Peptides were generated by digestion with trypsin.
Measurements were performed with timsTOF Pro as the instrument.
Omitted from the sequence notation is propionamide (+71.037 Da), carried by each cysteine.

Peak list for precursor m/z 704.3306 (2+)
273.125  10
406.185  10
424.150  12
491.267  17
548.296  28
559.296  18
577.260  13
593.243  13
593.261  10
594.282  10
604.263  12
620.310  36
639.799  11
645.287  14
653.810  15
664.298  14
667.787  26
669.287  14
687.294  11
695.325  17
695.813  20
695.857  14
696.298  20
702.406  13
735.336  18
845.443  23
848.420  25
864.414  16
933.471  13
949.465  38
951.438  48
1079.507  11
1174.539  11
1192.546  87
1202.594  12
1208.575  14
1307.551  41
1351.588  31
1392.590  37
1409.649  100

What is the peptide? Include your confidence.
SQGGETLDECGLK
Reliability: almost certain, 99%

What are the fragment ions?
y_4 491.27; y_5 620.31; y_6 735.34; y_7 848.42; y_8 949.47; y_11 1192.55; y_11-H2O 1174.54; parent-H2O²⁺ 695.33; parent-NH3²⁺ 695.81